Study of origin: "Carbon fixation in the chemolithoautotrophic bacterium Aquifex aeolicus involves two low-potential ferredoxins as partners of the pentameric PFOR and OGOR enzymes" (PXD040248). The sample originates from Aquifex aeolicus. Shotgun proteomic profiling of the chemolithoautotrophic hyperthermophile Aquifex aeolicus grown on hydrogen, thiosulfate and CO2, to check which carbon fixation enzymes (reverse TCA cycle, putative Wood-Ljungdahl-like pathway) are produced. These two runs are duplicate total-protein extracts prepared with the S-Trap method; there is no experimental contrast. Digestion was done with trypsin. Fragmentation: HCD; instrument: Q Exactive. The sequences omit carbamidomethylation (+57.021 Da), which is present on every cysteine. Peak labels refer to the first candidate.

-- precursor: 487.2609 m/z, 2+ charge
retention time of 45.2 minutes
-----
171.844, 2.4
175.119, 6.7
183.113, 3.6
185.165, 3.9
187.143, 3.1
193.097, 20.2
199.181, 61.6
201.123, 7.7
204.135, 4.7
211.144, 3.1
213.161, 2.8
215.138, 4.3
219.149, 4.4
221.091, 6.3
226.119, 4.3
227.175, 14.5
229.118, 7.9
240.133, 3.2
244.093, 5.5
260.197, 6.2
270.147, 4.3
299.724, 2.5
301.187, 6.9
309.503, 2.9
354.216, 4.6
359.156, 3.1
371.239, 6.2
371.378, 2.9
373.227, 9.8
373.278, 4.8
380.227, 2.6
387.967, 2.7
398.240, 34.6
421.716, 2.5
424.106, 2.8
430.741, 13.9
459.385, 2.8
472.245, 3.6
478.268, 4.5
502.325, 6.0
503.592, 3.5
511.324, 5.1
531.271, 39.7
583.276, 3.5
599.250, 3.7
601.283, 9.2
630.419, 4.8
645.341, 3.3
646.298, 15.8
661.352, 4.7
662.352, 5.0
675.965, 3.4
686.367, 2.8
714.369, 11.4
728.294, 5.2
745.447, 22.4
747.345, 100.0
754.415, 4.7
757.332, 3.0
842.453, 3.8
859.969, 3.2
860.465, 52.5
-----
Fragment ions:
| m/z | ion |
|---|---|
| 747.345 | y6+ |
| 199.181 | a2+ |
| 531.271 | y4+ |
| 646.298 | y5+ |
| 227.175 | b2+ |
| 175.119 | y1+ |
| 371.239 | y3+ |
| 354.216 | y3-NH3+ |
| 215.138 | internal-IT |
| 187.143 | internal-IT-CO |
| 421.716 | y7-H2O++ |
Top hit: IITDCPVR, probability 0.99
Modifications: only the fixed ones
Formula: C41H72N12O13S
Monoisotopic mass: 972.5063 Da
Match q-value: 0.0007
Protein: Alkyl hydroperoxide reductase C (ahpC1, O66779)
Protein positions: 10-17
Order not fixed by the main ion series: P6-V7
Another precursor seems to contribute: IDDKELLK [z=2] - b2+ 229.118, y2+ 260.197, y3+ 373.278, y4+ 502.325, b5+ 601.283, y5+ 630.419, b6+ 714.369, y6+ 745.447